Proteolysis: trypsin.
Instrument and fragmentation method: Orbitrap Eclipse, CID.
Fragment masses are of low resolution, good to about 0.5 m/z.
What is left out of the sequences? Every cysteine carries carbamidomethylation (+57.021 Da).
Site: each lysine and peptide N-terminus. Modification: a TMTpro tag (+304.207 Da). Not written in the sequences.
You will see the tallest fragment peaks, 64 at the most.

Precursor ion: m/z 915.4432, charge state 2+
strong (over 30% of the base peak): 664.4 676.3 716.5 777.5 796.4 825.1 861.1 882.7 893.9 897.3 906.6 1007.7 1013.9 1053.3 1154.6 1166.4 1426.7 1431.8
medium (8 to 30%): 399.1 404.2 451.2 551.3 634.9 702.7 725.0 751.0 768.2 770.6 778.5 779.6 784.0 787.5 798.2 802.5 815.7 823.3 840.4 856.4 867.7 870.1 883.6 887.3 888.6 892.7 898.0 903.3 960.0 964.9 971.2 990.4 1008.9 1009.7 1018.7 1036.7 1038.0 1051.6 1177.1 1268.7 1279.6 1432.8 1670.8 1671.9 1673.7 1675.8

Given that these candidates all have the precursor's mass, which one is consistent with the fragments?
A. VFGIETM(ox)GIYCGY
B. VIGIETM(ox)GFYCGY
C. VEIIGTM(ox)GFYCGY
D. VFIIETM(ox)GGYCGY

Option: D; peptide: VFIIETM(ox)GGYCGY. How many b and y ions does each candidate match? 7 for A, 6 for B, 6 for C and 16 for D.

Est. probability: 99%
Ions assigned: 1431.8 [b_10]; 777.5 [b_4]; 1053.3 [y_9]; 664.4 [b_3]; 1154.6 [b_7]; 1426.7 [y_12]; 1166.4 [y_10]; 676.3 [y_6]; 1007.7 [b_6]; 1268.7 [b_9]; 778.5 [b_4 13C]; 399.1 [y_3]; 1432.8 [b_10 13C]; 888.6 [b_5-H2O]; 823.3 [y_7]; 1008.9 [b_6 13C]; 1279.6 [y_11]; 551.3 [b_2]; 404.2 [b_1]